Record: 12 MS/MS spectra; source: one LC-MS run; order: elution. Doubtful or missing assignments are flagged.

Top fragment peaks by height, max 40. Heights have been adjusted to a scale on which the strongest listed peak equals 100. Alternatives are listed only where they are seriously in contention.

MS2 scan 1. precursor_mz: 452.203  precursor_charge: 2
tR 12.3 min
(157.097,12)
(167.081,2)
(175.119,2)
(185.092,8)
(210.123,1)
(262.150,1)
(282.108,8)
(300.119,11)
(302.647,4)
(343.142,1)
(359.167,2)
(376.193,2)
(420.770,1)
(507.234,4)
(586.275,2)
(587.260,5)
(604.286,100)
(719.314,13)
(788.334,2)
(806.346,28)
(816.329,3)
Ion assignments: 175.119 is y_1, 262.150 is y_2, 376.193 is y_3, 507.234 is y_4, 604.286 is y_5, 302.647 is y_5^2+, 719.314 is y_6, 806.346 is y_7, 185.092 is b_2, 300.119 is b_3, 359.167 is y_3-NH3, 586.275 is y_5-H2O, 587.260 is y_5-NH3, 788.334 is y_7-H2O, 167.081 is b_2-H2O, 282.108 is b_3-H2O, 157.097 is a_2, 343.142 is int(PMN)
Proposed peptide: PSDPMNSR [0.99]
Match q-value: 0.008
Termini: one end was not made by the enzyme
Order not fixed by the main ion series: none

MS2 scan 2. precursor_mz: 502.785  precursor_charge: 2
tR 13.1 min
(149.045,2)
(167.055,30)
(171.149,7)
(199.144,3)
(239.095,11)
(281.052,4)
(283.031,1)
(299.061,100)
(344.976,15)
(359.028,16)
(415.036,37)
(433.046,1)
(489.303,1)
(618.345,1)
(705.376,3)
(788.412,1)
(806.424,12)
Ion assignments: 489.303 is y_4, 618.345 is y_5, 705.376 is y_6, 806.424 is y_7, 199.144 is b_2, 788.412 is y_7-H2O, 171.149 is a_2
Proposed peptide: VVTSEGTK[+56.0262]K [0.35]

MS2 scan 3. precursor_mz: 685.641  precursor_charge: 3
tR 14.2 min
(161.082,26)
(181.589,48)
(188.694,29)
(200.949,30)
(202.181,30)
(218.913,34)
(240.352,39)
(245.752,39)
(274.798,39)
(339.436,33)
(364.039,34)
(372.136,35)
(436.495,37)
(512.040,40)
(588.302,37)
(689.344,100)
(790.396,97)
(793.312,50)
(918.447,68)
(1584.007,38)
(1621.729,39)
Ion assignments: 588.302 is y_5, 689.344 is y_6, 790.396 is y_7, 918.447 is y_9, 793.312 is b_7
Proposed peptide: DDQPHEAAQGSGATTSEQPK isolated at M+1 [0.90]
Order not fixed by the main ion series: D1-A7, A8-S11, G12-A13, S16-K20

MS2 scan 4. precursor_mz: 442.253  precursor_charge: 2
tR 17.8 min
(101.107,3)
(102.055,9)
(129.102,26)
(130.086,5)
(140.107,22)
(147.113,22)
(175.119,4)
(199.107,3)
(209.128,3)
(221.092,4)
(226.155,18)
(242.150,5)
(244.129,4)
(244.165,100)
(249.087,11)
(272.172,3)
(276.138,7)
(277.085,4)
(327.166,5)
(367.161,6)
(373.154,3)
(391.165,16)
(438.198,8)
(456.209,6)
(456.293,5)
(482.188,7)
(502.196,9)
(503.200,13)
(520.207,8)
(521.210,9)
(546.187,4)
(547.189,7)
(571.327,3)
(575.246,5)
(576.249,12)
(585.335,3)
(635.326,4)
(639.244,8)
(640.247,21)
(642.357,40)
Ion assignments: 175.119 is y_1, 272.172 is y_2, 456.293 is y_3, 585.335 is y_4, 642.357 is y_5, 242.150 is b_2, 102.055 is Imm-E
Proposed peptide: GK[+56.0262]GEK[+56.0262]PR [0.40]

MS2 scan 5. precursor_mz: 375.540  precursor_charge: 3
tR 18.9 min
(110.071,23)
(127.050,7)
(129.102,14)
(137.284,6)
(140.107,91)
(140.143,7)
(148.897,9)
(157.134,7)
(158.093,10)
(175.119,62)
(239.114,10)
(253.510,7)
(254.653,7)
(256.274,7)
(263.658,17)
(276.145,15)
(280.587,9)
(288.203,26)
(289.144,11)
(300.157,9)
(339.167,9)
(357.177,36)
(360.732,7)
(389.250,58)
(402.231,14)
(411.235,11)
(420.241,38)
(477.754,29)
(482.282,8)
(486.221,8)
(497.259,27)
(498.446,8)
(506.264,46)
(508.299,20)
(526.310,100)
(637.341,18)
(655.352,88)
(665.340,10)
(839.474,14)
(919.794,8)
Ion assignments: 175.119 is y_1, 288.203 is y_2, 389.250 is y_3, 526.310 is y_4, 263.658 is y_4^2+, 655.352 is y_5, 839.474 is y_6, 420.241 is y_6^2+, 477.754 is y_7^2+, 506.264 is y_8^2+, 300.157 is b_5^2+, 158.093 is y_1-NH3, 508.299 is y_4-H2O, 254.653 is y_4-H2O^2+, 637.341 is y_5-H2O, 411.235 is y_6-H2O^2+, 497.259 is y_8-H2O^2+, 239.114 is int(HT), 357.177 is int(GDK[+56.0262]), 486.221 is int(GDK[+56.0262]E), 110.071 is Imm-H
Proposed peptide: IGDK[+56.0262]EHTIR [0.90]
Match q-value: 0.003
Order not fixed by the main ion series: none

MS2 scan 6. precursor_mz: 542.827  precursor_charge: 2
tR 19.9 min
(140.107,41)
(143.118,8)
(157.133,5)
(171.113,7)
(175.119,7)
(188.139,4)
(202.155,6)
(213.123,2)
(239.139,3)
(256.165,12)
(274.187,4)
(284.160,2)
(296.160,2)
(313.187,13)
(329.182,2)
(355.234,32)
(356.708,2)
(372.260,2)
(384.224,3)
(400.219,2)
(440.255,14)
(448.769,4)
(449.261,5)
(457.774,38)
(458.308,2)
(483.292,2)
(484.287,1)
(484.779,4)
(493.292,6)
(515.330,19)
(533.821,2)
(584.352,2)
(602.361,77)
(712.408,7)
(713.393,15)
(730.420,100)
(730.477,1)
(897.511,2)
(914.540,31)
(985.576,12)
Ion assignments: 175.119 is y_1, 274.187 is y_2, 458.308 is y_3, 515.330 is y_4, 602.361 is y_5, 730.420 is y_6, 914.540 is y_7, 457.774 is y_7^2+, 985.576 is y_8, 493.292 is y_8^2+, 171.113 is b_2, 355.234 is b_3, 483.292 is b_4, 584.352 is y_5-H2O, 712.408 is y_6-H2O, 713.393 is y_6-NH3, 356.708 is y_6-H2O^2+, 897.511 is y_7-NH3, 448.769 is y_7-H2O^2+, 449.261 is y_7-NH3^2+, 484.287 is y_8-H2O^2+, 484.779 is y_8-NH3^2+, 143.118 is a_2, 533.821 is p-H2O^2+, 256.165 is int(AK[+56.0262]), 313.187 is int(K[+56.0262]Q), 329.182 is int(SGK[+56.0262]), 384.224 is int(AK[+56.0262]Q), 400.219 is int(K[+56.0262]QS)
Proposed peptide: VAK[+56.0262]QSGK[+56.0262]VR [0.90]
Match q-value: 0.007
Order not fixed by the main ion series: none

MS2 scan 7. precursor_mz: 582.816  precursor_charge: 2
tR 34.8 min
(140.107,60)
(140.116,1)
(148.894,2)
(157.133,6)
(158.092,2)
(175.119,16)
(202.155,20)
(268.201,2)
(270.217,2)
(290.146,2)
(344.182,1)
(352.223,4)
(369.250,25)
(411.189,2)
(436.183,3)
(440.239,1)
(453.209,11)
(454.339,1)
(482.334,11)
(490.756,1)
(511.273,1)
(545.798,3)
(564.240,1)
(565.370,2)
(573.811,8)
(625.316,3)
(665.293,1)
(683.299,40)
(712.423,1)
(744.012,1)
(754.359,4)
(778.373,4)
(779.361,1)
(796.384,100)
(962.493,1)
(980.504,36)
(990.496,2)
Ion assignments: 175.119 is y_1, 290.146 is y_2, 453.209 is y_3, 683.299 is y_5, 796.384 is y_6, 980.504 is y_7, 490.756 is y_7^2+, 369.250 is b_2, 482.334 is b_3, 712.423 is b_5, 158.092 is y_1-NH3, 436.183 is y_3-NH3, 564.240 is y_4-H2O, 665.293 is y_5-H2O, 778.373 is y_6-H2O, 779.361 is y_6-NH3, 962.493 is y_7-H2O, 352.223 is b_2-NH3, 565.370 is b_4-H2O, 157.133 is a_1, 454.339 is a_3, 573.811 is p-H2O^2+, 344.182 is int(LTE)
Proposed peptide: K[+56.0262]K[+56.0262]LTEYDR [0.75] / [+56.0262]-KK[+56.0262]LTEYDR [0.15]
The site of the modification is ambiguous.

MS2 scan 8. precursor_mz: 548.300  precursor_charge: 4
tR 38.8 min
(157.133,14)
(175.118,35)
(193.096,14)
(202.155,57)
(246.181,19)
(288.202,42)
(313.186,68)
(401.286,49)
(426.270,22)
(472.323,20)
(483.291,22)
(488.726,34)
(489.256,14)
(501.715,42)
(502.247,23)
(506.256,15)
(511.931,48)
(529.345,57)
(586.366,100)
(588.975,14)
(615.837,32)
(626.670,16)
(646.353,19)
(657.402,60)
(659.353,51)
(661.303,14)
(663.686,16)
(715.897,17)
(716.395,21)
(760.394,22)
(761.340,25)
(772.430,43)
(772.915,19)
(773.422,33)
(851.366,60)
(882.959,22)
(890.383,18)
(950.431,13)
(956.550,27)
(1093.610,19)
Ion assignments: 175.118 is y_1, 288.202 is y_2, 401.286 is y_3, 472.323 is y_4, 529.345 is y_5, 586.366 is y_6, 657.402 is y_7, 772.430 is y_8, 956.550 is y_9, 1093.610 is y_10, 615.837 is y_11^2+, 659.353 is y_12^2+, 715.897 is y_13^2+, 772.915 is y_14^2+, 882.959 is y_16^2+, 588.975 is y_16^3+, 626.670 is y_17^3+, 313.186 is b_2, 426.270 is b_3, 483.291 is b_4, 646.353 is b_5, 760.394 is b_6, 511.931 is b_12^3+, 157.133 is a_1, 716.395 is y_13^2+ isotope, 773.422 is y_14^2+ isotope
Proposed peptide: K[+56.0262]QIGYNLSHHK[+56.0262]DAGGAIIR [0.70] / [+56.0262]-KQIGYNLSHHK[+56.0262]DAGGAIIR [0.15]
The site of the modification is ambiguous.

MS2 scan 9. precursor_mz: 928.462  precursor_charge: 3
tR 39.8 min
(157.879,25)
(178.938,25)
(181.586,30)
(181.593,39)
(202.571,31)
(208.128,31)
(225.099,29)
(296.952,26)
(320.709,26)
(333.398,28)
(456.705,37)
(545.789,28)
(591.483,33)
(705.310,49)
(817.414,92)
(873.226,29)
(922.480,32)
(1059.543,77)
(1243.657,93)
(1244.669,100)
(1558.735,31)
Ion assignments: 817.414 is y_6, 1059.543 is y_8, 1243.657 is y_9, 922.480 is y_15^2+, 705.310 is b_14-H2O^2+, 1244.669 is y_9 isotope
Proposed peptide: EHAEHAAGHLSADTIK[+56.0262]EISEK[+56.0262]NQR [0.40]

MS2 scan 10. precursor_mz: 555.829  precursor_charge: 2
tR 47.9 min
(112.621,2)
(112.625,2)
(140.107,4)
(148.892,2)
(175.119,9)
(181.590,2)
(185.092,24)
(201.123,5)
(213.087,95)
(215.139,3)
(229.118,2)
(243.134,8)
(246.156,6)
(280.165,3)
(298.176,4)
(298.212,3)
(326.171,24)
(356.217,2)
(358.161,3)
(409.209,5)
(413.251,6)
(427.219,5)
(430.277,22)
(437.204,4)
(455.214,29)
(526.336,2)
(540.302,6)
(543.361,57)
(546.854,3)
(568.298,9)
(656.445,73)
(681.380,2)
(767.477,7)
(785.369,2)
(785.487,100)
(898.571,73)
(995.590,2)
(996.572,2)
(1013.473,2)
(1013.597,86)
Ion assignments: 175.119 is y_1, 246.156 is y_2, 430.277 is y_3, 543.361 is y_4, 656.445 is y_5, 785.487 is y_6, 898.571 is y_7, 1013.597 is y_8, 213.087 is b_2, 326.171 is b_3, 455.214 is b_4, 568.298 is b_5, 681.380 is b_6, 413.251 is y_3-NH3, 526.336 is y_4-NH3, 767.477 is y_6-H2O, 995.590 is y_8-H2O, 996.572 is y_8-NH3, 437.204 is b_4-H2O, 185.092 is a_2, 298.176 is a_3, 427.219 is a_4, 540.302 is a_5, 201.123 is int(DI-CO), 215.139 is int(IE-CO), 229.118 is int(DI), 243.134 is int(IE), 298.212 is int(IK[+56.0262]), 356.217 is int(IEI), 358.161 is int(DIE)
Proposed peptide: PDIEIIK[+56.0262]AR [0.90]
Termini: one end was not made by the enzyme
Order not fixed by the main ion series: none

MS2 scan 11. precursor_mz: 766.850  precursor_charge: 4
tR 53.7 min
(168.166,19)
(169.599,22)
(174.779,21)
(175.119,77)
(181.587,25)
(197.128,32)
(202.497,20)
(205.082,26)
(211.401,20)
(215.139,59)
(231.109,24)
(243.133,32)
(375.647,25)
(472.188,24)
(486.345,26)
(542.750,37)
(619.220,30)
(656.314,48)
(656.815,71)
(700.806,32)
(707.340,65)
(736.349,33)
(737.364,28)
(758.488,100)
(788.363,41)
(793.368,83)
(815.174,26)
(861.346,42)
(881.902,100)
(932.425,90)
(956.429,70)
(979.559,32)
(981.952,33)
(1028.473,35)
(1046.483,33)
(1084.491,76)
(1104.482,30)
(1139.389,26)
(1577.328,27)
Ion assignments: 175.119 is y_1, 736.349 is y_6, 793.368 is y_7, 956.429 is y_8, 1084.491 is y_10, 542.750 is y_10^2+, 656.314 is y_13^2+, 788.363 is y_15^2+, 243.133 is b_2, 861.346 is b_8, 215.139 is a_2, 656.815 is y_13^2+ isotope
Proposed peptide: EISDSDDVLEVTGEYTGGIGAYGASHEHR [0.90]
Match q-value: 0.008
Order not fixed by the main ion series: E1-I2, S3-V8, L9-E14, Y15-T16, G17-I19, G20-A21, A24-H28

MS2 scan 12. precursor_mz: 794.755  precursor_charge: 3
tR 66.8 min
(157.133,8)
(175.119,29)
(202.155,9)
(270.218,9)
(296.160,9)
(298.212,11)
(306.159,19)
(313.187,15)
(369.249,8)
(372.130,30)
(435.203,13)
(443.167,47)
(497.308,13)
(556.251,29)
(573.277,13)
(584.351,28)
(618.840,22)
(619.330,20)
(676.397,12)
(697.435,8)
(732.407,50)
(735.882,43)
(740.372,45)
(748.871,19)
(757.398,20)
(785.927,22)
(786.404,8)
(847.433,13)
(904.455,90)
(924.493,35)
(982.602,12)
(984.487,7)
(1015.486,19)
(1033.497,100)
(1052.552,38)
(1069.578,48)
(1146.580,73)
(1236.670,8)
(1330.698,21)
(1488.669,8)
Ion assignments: 175.119 is y_1, 984.487 is y_8, 1488.669 is y_12, 298.212 is b_3, 157.133 is a_2, 270.218 is a_3
Proposed peptide: ALLK[+56.0262]NGLKPEDYPAHFEEVR [0.20] / ALLKNGLK[+56.0262]PEDYPAHFEEVR [0.05]
The site of the modification is ambiguous.

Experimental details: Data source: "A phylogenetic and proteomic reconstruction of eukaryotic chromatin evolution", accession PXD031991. The sample: organism: Acanthamoeba castellanii; extract: acid-extracted histones. Protease used: trypsin. Precursors were fragmented using HCD; instrument: Orbitrap Fusion Lumos.